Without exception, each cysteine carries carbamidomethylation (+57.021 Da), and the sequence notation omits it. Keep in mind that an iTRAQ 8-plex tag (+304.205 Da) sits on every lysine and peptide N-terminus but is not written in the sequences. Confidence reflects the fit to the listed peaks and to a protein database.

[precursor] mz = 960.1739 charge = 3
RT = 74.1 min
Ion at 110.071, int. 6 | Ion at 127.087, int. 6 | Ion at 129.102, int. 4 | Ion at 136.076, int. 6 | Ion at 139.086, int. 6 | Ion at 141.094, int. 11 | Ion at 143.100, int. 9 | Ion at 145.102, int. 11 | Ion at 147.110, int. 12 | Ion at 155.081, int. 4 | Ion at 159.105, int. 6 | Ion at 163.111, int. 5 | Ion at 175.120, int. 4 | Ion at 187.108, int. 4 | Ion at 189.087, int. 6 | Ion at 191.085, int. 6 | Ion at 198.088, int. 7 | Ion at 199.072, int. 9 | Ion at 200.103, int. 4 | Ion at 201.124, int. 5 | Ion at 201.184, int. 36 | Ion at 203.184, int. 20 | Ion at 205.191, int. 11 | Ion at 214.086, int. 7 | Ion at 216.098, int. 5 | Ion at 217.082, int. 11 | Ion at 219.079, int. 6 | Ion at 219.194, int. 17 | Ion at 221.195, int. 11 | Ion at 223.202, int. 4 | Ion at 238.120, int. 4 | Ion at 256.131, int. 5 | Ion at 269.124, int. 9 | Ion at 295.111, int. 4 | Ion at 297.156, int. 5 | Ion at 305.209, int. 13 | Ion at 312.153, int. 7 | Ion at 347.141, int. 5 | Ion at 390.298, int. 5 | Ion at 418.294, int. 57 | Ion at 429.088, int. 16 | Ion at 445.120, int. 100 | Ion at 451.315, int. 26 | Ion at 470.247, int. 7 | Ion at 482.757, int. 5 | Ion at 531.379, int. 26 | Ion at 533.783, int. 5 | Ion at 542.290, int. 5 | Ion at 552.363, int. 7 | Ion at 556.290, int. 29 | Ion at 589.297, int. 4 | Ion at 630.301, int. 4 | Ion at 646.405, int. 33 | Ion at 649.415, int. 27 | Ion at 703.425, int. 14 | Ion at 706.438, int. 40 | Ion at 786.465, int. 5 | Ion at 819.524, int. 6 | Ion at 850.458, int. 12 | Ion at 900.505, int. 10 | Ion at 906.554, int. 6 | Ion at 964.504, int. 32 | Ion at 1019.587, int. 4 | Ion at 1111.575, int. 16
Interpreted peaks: 238.120: GPT-H2O internal | 256.131: GPT internal | 305.209: whole tag | 347.141: M[Oxidation]AQ internal | 390.298: a1 | 418.294: b1 | 451.315: y1 | 531.379: b2 | 552.363: y2 | 646.405: b3 | 649.415: y3 | 703.425: b4 | 706.438: y4 | 786.465: b5-CH4SO | 819.524: y5 | 850.458: b5 | 900.505: b6-CH4SO | 906.554: y6 | 964.504: b6 | 1111.575: b7
Sequence: LLDGM[Oxidation]NFM[Oxidation]AQSVSELSLGPTK
Conf.: confident
Modified residues: oxidation on M5 and oxidation on M8; Formula: C111[13C]14H208N30[15N]2O40S2; Mass error: -2.7 ppm; Explained intensity: 43%; Bonds covered: 13 of 20; Measured neutral mass: 2877.500 Da; Order taken from the database: M8-L15

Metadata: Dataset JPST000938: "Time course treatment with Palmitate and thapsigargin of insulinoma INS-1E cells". This sample is of Rattus rattus origin. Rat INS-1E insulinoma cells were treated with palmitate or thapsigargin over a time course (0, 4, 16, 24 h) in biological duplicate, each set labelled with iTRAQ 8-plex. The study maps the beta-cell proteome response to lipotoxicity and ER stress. Sample details: material: INS-1E insulinoma cells; strain: INS-1E. Proteolytic enzyme: trypsin. These are HCD spectra acquired on LTQ Orbitrap Velos.